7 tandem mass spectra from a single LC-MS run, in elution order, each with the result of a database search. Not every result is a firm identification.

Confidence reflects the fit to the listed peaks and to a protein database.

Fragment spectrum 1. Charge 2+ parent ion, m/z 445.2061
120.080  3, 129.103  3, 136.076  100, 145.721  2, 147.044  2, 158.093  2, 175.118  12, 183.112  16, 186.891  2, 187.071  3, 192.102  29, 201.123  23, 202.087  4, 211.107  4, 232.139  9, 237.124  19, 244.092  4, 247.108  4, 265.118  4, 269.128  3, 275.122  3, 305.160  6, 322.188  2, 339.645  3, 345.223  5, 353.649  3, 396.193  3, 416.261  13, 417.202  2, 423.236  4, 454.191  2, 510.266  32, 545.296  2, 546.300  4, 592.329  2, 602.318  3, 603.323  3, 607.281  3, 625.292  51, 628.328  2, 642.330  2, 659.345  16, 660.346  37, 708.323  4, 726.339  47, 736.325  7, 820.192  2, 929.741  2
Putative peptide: YTDSTFR
Confidence: 0.99
Matched peaks:
120.08,imm. F
136.08,imm. Y
158.09,y1-17
175.12,y1
237.12,a2
247.11,b2-18
265.12,b2
305.16,y2-17
322.19,y2
423.24,y3
510.27,y4
607.28,y5-18
625.29,y5
708.32,y6-18
726.34,y6

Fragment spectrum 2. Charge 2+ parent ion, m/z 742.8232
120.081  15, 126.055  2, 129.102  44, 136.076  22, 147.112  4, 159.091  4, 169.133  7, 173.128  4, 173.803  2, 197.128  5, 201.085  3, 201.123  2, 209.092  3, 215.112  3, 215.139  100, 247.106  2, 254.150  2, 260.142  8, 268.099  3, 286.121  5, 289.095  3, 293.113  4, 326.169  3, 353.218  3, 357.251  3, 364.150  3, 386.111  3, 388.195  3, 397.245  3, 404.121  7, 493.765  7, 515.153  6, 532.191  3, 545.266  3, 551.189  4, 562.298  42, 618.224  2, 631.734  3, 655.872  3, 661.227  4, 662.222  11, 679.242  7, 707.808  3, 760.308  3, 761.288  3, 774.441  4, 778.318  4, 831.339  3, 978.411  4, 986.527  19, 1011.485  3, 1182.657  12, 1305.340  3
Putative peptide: QC[Carbamidomethyl]DQFVAEYEPV
Confidence: 0.99
Matched peaks:
120.08,imm. F
136.08,imm. Y
197.13,y2-18
201.09,int. AE
215.14,y2
289.10,b2
293.11,int. EY
326.17,y3-18
364.15,int. AEY
386.11,b3-18
404.12,b3
515.15,b4-17
532.19,b4
551.19,int. C[Carbamidomethyl]DQF
661.23,b5-18
662.22,b5-17
679.24,b5
760.31,b6-18
761.29,b6-17
778.32,b6
831.34,b7-18
978.41,b8

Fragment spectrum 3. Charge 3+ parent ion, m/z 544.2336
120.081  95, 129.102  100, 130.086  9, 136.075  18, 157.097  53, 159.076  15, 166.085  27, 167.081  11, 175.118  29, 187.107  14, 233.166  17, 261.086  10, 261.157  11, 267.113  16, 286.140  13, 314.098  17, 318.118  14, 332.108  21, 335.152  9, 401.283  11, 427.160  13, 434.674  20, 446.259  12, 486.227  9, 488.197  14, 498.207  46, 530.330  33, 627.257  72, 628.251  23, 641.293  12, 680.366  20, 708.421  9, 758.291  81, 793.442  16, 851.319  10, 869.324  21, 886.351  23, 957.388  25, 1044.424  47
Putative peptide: [Carbamyl]-LESDVSAQMEYC[Carbamidomethyl]R
Confidence: 0.85
Matched peaks:
129.10,a1
136.08,imm. Y
157.10,b1
159.08,int. SA
175.12,y1
187.11,int. VS
286.14,b2
314.10,int. ESD-18
318.12,y2-17
332.11,int. ESD
335.15,y2
434.67,y6-18^2+
488.20,b4
498.21,y3
627.26,y4
758.29,y5
869.32,y6-17
886.35,y6
957.39,y7
1044.42,y8

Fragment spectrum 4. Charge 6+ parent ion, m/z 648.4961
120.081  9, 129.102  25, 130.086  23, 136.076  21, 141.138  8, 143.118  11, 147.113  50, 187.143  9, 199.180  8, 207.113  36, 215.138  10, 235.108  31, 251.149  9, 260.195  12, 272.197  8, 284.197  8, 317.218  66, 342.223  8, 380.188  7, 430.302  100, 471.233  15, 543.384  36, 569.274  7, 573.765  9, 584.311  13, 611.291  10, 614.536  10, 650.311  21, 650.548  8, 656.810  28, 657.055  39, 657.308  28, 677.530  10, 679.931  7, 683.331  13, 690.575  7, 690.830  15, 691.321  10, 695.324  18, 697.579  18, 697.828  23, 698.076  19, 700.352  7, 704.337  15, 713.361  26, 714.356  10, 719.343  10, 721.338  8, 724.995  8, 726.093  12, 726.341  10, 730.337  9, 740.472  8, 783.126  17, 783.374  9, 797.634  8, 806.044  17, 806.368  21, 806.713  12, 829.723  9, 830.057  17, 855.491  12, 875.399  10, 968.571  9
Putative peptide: SFVHLEPMSHELPC[Carbamidomethyl]GHTQTVQAHYILN[Deamidated]GGTLLGLK
Confidence: 0.50
Other contenders: SFVHLEPMSHELPC[Carbamidomethyl]GHTQ[Deamidated]TVQAHYILNGGTLLGLK, probability 0.15; SFVHLEPMSHELPC[Carbamidomethyl]GHTQTVQ[Deamidated]AHYILNGGTLLGLK, probability 0.15
Positional isomers that this scan does not fully resolve.
Matched peaks for the leading candidate:
120.08,imm. F
129.10,y1-18
130.09,y1-17
136.08,imm. Y
147.11,y1
187.14,int. TL-28
207.11,a2
215.14,int. TL
235.11,b2
251.15,int. HL
260.20,y2
272.20,y5^2+
284.20,int. LLG
317.22,y3
342.22,y7-18^2+
430.30,y4
471.23,b4
543.38,y5
584.31,b5
695.32,b12-18^2+
704.34,b12^2+
713.36,b6
730.34,b19^3+
740.47,y8-18
806.04,b21^3+
829.72,b22^3+
830.06,b22^3+ iso1
855.49,y9-18
875.40,b23^3+
968.57,y10-18

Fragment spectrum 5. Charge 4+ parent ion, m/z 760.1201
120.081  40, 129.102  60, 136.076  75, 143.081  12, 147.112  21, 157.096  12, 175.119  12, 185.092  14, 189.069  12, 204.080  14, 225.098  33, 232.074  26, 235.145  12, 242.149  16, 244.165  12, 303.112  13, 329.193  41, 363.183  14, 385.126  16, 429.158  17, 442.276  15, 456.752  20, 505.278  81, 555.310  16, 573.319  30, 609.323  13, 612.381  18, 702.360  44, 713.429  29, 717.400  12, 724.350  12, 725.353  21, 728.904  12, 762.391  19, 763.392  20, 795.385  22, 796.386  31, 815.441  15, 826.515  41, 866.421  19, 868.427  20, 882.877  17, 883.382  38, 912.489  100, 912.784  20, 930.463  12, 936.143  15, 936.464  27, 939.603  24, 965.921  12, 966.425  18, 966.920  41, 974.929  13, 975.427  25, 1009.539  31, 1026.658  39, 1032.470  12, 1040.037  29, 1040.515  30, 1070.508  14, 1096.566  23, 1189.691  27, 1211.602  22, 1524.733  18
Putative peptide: [Carbamyl]-GMADQDGLKPTIDKPSEDSPPLEMLGPR
Confidence: 0.85
Matched peaks:
175.12,y1
204.08,a2
232.07,b2
303.11,b3
329.19,y3
429.16,int. PSED
442.28,y4
456.75,y8^2+
505.28,y9^2+
555.31,int. PTIDK
573.32,y5
702.36,y6
815.44,y7
912.49,y8
936.14,y26^3+
1009.54,y9
1040.04,y19^2+
1096.57,y10
1211.60,y11
1524.73,y14

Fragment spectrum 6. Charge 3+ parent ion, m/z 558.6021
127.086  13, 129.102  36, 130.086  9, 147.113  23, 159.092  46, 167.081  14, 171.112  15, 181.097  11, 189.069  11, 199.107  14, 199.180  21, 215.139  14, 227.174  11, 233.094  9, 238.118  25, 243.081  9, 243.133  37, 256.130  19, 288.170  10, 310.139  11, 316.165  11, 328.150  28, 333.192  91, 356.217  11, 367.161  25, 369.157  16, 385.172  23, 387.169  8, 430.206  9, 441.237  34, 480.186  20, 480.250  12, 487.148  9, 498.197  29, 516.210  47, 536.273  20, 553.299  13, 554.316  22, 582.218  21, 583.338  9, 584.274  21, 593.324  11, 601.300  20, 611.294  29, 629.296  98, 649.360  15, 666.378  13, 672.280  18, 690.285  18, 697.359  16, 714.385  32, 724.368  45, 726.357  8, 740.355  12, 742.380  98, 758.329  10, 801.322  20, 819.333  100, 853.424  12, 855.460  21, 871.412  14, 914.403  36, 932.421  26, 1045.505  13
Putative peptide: MGPTELLIEMED[Dehydrated]WK
Confidence: 0.80
Other contenders: MGPTELLIEME[Dehydrated]DWK, probability 0.05
Positional isomers that this scan does not fully resolve.
Matched peaks for the leading candidate:
129.10,y1-18
130.09,y1-17
147.11,y1
159.09,imm. W
171.11,int. PT-28
181.10,int. PT-18
189.07,b2
199.11,int. PT
199.18,int. LL-28
215.14,int. EL-28
227.17,int. LL
238.12,int. GPT-18
243.13,int. EL
256.13,int. GPT
310.14,int. PTE-18
316.17,y2-17
328.15,int. PTE
333.19,y2
356.22,int. ELL
369.16,b4-18
385.17,int. GPTE
387.17,b4
430.21,y3
441.24,int. PTEL
487.15,int. EMED[Dehydrated]
498.20,b5-18
516.21,b5
554.32,int. PTELL
601.30,a6
629.30,b6
672.28,y5-18
690.29,y5
714.39,a7
724.37,b7-18
742.38,b7
801.32,y6-18
819.33,y6
855.46,b8
914.40,y7-18
932.42,y7
1045.51,y8

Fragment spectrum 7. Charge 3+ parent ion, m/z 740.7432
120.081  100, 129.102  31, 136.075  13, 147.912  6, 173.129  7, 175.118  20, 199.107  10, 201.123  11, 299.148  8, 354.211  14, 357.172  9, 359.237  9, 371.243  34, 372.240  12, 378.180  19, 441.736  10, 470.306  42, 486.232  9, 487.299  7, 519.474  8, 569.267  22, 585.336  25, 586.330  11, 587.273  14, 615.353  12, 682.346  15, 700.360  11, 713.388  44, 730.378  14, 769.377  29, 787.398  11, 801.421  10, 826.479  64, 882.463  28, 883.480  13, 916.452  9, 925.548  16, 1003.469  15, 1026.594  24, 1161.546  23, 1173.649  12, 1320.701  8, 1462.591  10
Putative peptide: [Carbamidomethyl]-VSNQTLSLFFTVLQDVPVR
Confidence: 0.35
Matched peaks:
120.08,imm. F
129.10,a1
173.13,int. LS-28
175.12,y1
201.12,int. LS
354.21,y3-17
371.24,y3
470.31,y4
486.23,b4
569.27,b5-18
585.34,y5
587.27,b5
682.35,b6-18
700.36,b6
713.39,y6
769.38,b7-18
787.40,b7
826.48,y7
882.46,b8-18
925.55,y8
1026.59,y9
1173.65,y10

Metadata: The origin of the sample is Homo sapiens. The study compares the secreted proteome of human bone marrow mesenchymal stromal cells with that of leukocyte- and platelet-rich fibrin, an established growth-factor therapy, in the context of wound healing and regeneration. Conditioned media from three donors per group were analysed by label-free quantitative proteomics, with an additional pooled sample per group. Sample details: material: L-PRF conditioned medium; extract: conditioned medium, 3 kDa ultrafiltration. Enzymatic digestion was performed using trypsin. Precursors were fragmented using HCD; instrument: LTQ Orbitrap Elite.